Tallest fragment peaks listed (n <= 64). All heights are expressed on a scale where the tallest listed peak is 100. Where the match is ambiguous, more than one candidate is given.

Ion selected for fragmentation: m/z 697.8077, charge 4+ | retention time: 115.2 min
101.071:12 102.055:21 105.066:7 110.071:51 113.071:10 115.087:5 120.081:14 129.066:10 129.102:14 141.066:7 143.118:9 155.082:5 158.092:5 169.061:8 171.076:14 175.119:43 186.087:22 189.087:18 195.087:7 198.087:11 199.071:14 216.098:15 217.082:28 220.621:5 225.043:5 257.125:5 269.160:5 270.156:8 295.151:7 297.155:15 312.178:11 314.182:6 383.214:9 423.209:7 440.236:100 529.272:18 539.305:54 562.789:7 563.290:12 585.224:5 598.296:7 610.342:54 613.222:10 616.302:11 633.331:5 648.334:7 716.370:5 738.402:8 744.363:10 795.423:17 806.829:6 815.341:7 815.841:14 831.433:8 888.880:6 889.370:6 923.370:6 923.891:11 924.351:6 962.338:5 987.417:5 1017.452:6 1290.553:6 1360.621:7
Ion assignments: 175.119 [y1] | 312.178 [y2] | 383.214 [y3] | 440.236 [y4] | 220.621 [y4^2] | 539.305 [y5] | 270.156 [y5^2] | 610.342 [y6] | 738.402 [y7] | 795.423 [y8] | 1360.621 [y13] | 529.272 [b5] | 616.302 [b6] | 744.363 [b7] | 1017.452 [b10] | 1290.553 [b13] | 815.341 [b16^2] | 888.880 [b17^2] | 158.092 [y1-NH3] | 295.151 [y2-NH3] | 423.209 [y4-NH3] | 598.296 [b6-H2O] | 806.829 [b16-NH3^2] | 716.370 [a7] | 129.066 [GA internal] | 186.087 [GQ internal] | 189.087 [SE-CO internal] | 195.087 [GH internal] | 198.087 [SQ-H2O internal] | 199.071 [SE-H2O internal] | 216.098 [SQ internal] | 217.082 [SE internal] | 257.125 [GQA internal] | 101.071 [immonium Q] | 102.055 [immonium E] | 110.071 [immonium H] | 120.081 [immonium F] | 815.841 [b16^2+i]
Potential peptides:
* RGVSESQASDSEGHSDFSEGQAVGAHR picked at isotope +1 (prob. 0.25)
* other (prob. 0.75)

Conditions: Organism of origin: Mus musculus. Sample details: material: stomach. Enzyme used for proteolysis: trypsin. Measured on LTQ Orbitrap Velos.